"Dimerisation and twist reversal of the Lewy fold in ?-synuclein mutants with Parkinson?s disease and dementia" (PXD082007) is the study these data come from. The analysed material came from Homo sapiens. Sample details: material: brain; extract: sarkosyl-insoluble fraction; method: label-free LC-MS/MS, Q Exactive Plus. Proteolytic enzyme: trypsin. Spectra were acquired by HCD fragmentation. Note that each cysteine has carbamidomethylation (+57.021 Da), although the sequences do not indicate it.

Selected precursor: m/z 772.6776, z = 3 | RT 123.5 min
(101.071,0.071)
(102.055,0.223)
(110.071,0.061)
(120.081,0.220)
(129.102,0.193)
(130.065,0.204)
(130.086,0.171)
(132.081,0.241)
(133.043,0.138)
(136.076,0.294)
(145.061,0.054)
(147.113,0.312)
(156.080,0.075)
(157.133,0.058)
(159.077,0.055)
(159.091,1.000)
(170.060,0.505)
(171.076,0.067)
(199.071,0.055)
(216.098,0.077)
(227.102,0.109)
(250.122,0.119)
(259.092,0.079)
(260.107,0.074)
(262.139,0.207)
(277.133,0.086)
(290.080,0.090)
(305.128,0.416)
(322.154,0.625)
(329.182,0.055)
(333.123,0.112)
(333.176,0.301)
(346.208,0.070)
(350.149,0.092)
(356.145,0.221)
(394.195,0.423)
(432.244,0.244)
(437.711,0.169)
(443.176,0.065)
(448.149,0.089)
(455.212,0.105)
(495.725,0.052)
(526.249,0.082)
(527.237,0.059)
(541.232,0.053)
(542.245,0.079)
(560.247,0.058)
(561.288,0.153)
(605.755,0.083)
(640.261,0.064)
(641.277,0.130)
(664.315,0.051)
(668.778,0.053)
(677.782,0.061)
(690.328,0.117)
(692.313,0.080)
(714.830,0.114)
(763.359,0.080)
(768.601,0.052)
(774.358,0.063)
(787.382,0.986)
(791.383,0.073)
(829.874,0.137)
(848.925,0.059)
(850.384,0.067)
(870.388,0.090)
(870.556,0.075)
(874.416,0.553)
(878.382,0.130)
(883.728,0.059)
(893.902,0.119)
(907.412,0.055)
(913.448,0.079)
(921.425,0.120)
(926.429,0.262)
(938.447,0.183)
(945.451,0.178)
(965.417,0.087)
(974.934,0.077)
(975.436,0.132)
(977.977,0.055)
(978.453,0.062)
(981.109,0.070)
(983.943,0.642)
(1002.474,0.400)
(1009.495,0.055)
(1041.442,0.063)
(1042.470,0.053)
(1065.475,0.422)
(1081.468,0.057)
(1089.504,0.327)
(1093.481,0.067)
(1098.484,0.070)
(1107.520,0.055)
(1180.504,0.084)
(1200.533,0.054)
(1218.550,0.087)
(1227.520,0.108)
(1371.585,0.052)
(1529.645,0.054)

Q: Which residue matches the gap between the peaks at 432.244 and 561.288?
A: The peaks are 129.044 apart, matching glutamate (E) with residue mass 129.043.

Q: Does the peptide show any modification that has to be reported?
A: No modification to report.

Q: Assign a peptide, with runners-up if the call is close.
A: WYDARVFCESGASPEEVADK
Estimated probability: 99%

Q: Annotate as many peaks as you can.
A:
mz,ion
102.055,imm E
120.081,imm F
129.102,y1-H2O
130.086,y1-NH3
133.043,imm C(cam)
136.076,imm Y
145.061,SG internal
147.113,y1
159.077,AS internal
159.091,imm W
216.098,SGA internal
227.102,PE internal
259.092,EE internal
262.139,y2
290.080,CE internal
322.154,a2
333.176,y3
350.149,b2
356.145,PEE internal
394.195,y7(2+)
432.244,y4
437.711,y8(2+)
443.176,SPEE internal
455.212,PEEV internal
526.249,PEEVA internal
541.232,b8-NH3(2+)
561.288,y5
605.755,b9-NH3(2+)
641.277,PEEVAD internal
664.315,a5
677.782,b11-NH3(2+)
690.328,y6
692.313,b5
774.358,b6-NH3
787.382,y7
791.383,b6
874.416,y8
878.382,b15(2+)
921.425,b7-NH3
926.429,y17(2+)
938.447,b7
945.451,y9
974.934,y18-H2O(2+)
975.436,y18-NH3(2+)
983.943,y18(2+)
1002.474,y10
1065.475,y19(2+)
1089.504,y11
1098.484,b8
1200.533,y12-H2O
1218.550,y12
1227.520,b9
1371.585,b11
1529.645,b13